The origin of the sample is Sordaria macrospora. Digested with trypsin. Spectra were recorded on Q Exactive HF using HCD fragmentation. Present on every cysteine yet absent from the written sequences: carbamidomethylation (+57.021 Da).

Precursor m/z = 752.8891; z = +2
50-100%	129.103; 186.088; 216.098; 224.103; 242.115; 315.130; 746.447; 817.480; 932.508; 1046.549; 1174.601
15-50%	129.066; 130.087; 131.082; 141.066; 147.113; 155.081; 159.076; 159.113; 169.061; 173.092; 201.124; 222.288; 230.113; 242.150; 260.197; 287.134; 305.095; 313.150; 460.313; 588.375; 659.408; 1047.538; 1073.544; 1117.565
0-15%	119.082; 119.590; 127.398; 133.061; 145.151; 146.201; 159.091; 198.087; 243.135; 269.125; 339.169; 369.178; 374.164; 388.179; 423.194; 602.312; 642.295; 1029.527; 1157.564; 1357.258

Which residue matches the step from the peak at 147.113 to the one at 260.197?
The match is leucine or isoleucine (L/I): gap 113.084, residue mass 113.084.

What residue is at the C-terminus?
Lysine, symbol K.

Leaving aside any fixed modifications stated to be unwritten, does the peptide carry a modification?
Yes. Modification(s): deamidation on N8.

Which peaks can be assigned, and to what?
147.113 = y1; 260.197 = y2; 460.313 = y4; 588.375 = y5; 659.408 = y6; 746.447 = y7; 817.480 = y8; 932.508 = y9; 1046.549 = y10; 1174.601 = y12; 173.092 = b2; 388.179 = b5; 129.103 = y1-H2O; 130.087 = y1-NH3; 1029.527 = y10-NH3; 1157.564 = y12-NH3; 155.081 = b2-H2O; 242.115 = b3-H2O; 313.150 = b4-H2O; 129.066 = AG internal; 131.082 = SA-CO internal; 141.066 = SA-H2O internal; 159.076 = SA internal; 186.088 = AN internal; 198.087 = QS-H2O internal; 201.124 = SL internal; 216.098 = QS internal; 230.113 = ASA internal; 269.125 = SAQ-H2O internal; 287.134 = SAQ internal

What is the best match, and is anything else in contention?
{"ATSAGANN(deam)ASAQSLLK": "very high, 98%"}